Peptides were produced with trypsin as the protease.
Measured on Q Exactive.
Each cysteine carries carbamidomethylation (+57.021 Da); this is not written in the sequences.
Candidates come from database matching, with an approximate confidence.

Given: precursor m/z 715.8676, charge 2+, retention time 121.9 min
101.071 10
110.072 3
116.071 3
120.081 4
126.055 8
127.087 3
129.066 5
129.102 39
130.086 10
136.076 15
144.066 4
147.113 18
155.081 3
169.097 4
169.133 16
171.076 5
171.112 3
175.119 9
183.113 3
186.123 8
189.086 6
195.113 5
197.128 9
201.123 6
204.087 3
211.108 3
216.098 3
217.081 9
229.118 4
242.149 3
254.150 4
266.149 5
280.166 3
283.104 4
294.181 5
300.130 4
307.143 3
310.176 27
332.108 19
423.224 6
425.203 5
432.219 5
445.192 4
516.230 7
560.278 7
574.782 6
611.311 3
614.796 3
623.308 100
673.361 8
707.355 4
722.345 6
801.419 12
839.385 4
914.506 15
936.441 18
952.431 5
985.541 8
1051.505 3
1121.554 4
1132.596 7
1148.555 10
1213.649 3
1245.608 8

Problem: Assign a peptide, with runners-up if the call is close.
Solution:
1. GKPPVENGQVDYK (99%)

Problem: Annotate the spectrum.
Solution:
147.113  y1
310.176  y2
425.203  y3
952.431  y8
1051.505  y9
1148.555  y10
574.782  y10 2+
1245.608  y11
623.308  y11 2+
186.123  b2
1121.554  b11
129.102  y1-H2O
130.086  y1-NH3
614.796  y11-NH3 2+
169.097  b2-NH3
266.149  b3-NH3
707.355  p-NH3 2+
169.133  internal-PV-CO
195.113  internal-PP
197.128  internal-PV
201.123  internal-VE-CO
211.108  internal-VE-H2O
229.118  internal-VE
294.181  internal-PPV
300.130  internal-NGQ
423.224  internal-PPVE
101.071  Q immonium
136.076  Y immonium